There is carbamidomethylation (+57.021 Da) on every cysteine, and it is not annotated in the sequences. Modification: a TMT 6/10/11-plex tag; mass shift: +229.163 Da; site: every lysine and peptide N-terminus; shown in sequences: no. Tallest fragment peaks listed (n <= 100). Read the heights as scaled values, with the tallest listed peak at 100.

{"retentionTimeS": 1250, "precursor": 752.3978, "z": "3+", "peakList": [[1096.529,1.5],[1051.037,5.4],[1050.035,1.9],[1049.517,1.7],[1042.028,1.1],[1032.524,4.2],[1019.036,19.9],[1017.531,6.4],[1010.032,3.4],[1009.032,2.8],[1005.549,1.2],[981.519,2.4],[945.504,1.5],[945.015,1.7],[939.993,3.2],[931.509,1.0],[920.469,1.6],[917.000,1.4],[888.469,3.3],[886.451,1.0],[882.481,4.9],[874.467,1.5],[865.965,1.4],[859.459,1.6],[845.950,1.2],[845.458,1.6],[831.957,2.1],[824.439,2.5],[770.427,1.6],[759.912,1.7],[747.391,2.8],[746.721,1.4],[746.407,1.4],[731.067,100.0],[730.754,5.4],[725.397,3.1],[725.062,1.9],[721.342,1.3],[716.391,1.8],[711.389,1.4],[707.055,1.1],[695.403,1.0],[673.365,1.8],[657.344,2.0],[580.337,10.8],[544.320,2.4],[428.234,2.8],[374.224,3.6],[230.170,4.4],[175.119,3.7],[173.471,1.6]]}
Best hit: M[Oxidation]DTQLFDKEEQLQR (almost certain, 99%)
Protein's organism: Chlamydomonas reinhardtii
Precursor neutral mass: 2254.172 Da
Fragment assignments: y1 = 175.119, y4 = 544.320, y5 = 673.365, y7++ = 580.337, y9++ = 711.389, y11++ = 831.957, y12++ = 882.481, y13++ = 939.993, b4 = 721.342, b7 = 1096.529, b11++ = 920.469, b2-CH4SO = 428.234, b4-CH4SO = 657.344, b5-CH4SO = 770.427, b13-NH3++ = 1032.524, precursor-CH4SO+++ = 731.067, precursor-NH3+++ = 746.721, intact tag = 230.170

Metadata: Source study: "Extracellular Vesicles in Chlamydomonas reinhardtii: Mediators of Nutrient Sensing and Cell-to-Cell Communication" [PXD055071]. Sampled organism(s): Chlamydomonas reinhardtii. The sample: material: extracellular vesicles from culture medium. Peptides were generated by digestion with trypsin. Acquisition: HCD on Orbitrap Fusion.